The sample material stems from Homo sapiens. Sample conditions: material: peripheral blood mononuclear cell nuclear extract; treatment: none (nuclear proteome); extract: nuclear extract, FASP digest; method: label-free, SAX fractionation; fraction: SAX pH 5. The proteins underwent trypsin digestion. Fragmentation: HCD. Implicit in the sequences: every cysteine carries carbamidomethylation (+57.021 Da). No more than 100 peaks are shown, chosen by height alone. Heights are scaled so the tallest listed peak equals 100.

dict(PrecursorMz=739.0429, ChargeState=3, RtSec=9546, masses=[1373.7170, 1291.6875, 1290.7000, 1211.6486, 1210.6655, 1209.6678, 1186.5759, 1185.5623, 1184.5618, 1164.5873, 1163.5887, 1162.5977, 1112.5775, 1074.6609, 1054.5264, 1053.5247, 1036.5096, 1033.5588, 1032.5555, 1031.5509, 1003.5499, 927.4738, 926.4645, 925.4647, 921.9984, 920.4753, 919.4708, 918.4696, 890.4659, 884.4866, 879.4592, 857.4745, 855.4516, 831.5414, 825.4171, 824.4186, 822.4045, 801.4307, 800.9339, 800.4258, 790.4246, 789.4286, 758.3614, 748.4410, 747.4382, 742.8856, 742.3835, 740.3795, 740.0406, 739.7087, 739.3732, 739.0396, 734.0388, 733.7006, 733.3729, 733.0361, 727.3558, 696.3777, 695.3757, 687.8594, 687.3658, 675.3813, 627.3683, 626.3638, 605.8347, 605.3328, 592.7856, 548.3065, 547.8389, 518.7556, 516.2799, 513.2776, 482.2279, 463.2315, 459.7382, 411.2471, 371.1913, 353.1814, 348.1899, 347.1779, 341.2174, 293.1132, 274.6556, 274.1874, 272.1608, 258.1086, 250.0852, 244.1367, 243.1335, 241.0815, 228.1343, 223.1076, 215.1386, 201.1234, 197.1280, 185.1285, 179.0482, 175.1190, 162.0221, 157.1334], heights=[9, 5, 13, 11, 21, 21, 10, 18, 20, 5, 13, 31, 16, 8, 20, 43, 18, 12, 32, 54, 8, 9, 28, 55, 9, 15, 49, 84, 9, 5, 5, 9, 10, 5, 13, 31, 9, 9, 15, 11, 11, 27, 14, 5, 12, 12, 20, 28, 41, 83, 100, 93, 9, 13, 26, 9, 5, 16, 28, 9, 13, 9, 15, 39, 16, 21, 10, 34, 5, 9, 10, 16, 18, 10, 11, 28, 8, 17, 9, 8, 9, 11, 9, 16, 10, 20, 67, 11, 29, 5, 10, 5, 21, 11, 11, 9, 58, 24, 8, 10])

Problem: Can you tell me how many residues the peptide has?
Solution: 17 residues in total.

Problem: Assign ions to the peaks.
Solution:
y1+ +R	175.1190
y2+ +V	274.1874
y3+ +H	411.2471
y4+ +H	548.3065
y4++	274.6556
y5+ +F	695.3757
y5++	348.1899
y6+ +E	824.4186
y7+ +T	925.4647
y7++	463.2315
y8+ +Q	1053.5247
y9+ +M	1184.5618
y9++	592.7856
b4+	513.2776
b5+ +I	626.3638
b6+ +Y	789.4286
b7+ +E	918.4696
b7++	459.7382
b8+ +L	1031.5509
b8++	516.2799
b9+ +M	1162.5977
y8-NH3+	1036.5096
y8-NH3++	518.7556
precursor-H2O+++	733.0361
precursor-NH3+++	733.3729
precursor+++	739.0396
internal EL-CO	215.1386
internal EL	243.1335
internal QE	258.1086
internal YE	293.1132
internal EL isotope	244.1367
b5+ isotope	627.3683
y5+ isotope	696.3777
precursor-NH3+++ isotope	733.7006
precursor-NH3+++ 2nd isotope	734.0388
precursor+++ isotope	739.3732
precursor+++ 2nd isotope	739.7087
precursor+++ 3rd isotope	740.0406
y6+ isotope	825.4171
b7+ isotope	919.4708
b7+ 2nd isotope	920.4753
y7+ isotope	926.4645
y7+ 2nd isotope	927.4738
b8+ isotope	1032.5555
b8+ 2nd isotope	1033.5588
y8+ isotope	1054.5264
y9+ isotope	1185.5623
y9+ 2nd isotope	1186.5759

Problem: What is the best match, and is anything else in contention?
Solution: RQEVIYELMQTEFHHVR
Confidence: very strong